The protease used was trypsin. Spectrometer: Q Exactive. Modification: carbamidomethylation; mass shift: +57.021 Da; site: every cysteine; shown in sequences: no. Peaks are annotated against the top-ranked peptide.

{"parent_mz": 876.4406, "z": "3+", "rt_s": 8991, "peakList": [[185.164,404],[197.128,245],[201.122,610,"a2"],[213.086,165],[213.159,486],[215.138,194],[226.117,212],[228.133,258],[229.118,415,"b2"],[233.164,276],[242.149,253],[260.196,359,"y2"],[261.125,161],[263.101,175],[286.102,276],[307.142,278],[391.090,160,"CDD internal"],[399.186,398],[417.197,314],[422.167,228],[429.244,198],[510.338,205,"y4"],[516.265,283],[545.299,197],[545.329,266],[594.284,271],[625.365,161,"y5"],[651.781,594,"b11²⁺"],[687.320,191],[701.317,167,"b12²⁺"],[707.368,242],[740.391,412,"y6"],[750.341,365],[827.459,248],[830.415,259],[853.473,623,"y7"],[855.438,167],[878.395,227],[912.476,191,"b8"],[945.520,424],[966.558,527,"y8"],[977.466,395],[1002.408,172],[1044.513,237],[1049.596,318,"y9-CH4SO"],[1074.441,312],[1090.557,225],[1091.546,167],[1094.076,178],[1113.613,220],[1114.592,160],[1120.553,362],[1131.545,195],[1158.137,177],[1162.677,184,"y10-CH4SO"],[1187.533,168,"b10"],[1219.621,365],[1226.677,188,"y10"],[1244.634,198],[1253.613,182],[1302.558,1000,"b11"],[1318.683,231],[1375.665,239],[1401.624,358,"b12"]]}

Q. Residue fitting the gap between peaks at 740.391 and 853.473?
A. The gap equals 113.082 and corresponds to leucine or isoleucine (L/I), which has a residue mass of 113.084.

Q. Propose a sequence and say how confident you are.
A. VEGELRDICDDVLM(ox)LLDDHLIK (confidence 99%)

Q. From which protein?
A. 14-3-3 domain-containing protein (ywhaq, A0A671YPV9), residues 99 to 120.